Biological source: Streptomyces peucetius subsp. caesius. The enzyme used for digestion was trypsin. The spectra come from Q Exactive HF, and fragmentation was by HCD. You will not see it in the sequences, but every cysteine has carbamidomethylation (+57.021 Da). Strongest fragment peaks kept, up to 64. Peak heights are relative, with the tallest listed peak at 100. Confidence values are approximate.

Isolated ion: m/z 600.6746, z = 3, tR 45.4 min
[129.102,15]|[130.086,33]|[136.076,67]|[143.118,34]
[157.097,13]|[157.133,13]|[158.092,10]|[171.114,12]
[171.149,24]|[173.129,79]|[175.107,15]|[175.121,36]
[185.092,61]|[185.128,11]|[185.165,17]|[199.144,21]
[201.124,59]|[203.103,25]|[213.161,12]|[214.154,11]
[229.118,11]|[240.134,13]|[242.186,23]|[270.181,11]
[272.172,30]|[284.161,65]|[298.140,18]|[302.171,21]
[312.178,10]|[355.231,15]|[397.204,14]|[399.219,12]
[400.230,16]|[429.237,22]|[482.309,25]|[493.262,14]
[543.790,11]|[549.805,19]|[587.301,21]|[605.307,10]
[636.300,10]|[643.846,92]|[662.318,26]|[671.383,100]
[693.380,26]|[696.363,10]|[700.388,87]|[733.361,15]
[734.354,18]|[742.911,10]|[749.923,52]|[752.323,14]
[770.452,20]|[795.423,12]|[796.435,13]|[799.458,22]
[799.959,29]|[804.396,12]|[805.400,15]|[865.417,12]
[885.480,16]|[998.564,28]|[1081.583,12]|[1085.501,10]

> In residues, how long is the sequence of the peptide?
The peptide is 16 residues long.

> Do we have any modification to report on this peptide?
No, there is none to report.

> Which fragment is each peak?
{"136.076": "imm. Y", "175.107": "a2", "185.092": "b2-H2O", "203.103": "b2", "284.161": "b3-H2O", "302.171": "b3", "355.231": "y6++", "482.309": "y4", "549.805": "y9++", "643.846": "y11++", "700.388": "y12++", "749.923": "y13++", "799.458": "b8", "1081.583": "y9-NH3"}

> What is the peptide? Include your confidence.
TTVVLSTPYEARPPRI (99%)
Further peaks fit a co-eluting peptide: TVLDVPGALASR [z=2] - b2 201.124, b4 429.237, y7 671.383, y8 770.452, y9 885.480, y10 998.564